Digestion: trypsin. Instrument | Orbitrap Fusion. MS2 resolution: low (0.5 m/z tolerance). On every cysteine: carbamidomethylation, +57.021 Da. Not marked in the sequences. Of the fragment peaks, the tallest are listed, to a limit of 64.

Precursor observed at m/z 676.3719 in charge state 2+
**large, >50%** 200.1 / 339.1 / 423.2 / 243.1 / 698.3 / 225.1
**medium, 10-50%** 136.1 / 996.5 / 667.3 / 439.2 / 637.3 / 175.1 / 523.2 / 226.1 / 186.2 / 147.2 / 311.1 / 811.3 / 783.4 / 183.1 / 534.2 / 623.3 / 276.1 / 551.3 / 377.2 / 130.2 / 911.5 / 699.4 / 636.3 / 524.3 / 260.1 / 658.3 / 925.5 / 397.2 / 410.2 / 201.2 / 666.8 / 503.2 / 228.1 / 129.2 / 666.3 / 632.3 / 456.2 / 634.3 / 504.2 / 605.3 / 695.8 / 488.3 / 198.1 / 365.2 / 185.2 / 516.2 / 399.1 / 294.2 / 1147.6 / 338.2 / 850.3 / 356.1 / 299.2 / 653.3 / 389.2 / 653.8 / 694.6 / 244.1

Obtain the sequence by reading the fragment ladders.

For precursor m/z 676.3719 and charge 2+: neutral mass 1350.729 Da.

y series from the C-terminal end, starting value H2O + H+ (19.018):
y1 147.2: +128.2 = K/Q
y2 260.1: +112.9 = L/I
y3 423.2: +163.1 = Y
y4 551.3: +128.1 = K/Q
y5 698.3: +147.0 = F
y6 811.3: +113.0 = L/I
y7 925.5: +114.2 = N
y8 996.5: +71.0 = A
Remaining mass between the last y ion and MH+: 355.2 = a gap, not read here

The b series is read from the N-terminus and starts from a proton (1.007):
b2 243.1: +242.1 = a gap (could be E + L/I, or K/Q + N, in either order)
b3 356.1: +113.0 = L/I

Result: [gap 242.1]LANLF(K/Q)YL(K/Q), incomplete where a mass is shown. Leu and Ile weigh the same, so both are written L.

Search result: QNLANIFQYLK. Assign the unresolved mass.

242.1: QN, 242.102 by calculation
Calculated mass 1350.730 Da; observed 1350.729 Da.

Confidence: 0.99
Identified fragments: [(339.1, "b3-NH3"), (423.2, "y3"), (243.1, "b2"), (698.3, "y5"), (225.1, "b2-H2O"), (136.1, "imm(Y)"), (996.5, "y8"), (667.3, "parent-H2O(2+)"), (637.3, "b6-NH3"), (523.2, "b5-H2O"), (147.2, "y1"), (811.3, "y6"), (783.4, "b7-H2O"), (551.3, "y4"), (911.5, "b8-H2O"), (699.4, "y5 13C"), (636.3, "b6-H2O"), (260.1, "y2"), (925.5, "y7"), (410.2, "b4-NH3"), (129.2, "y1-H2O"), (338.2, "b3-H2O"), (356.1, "b3")]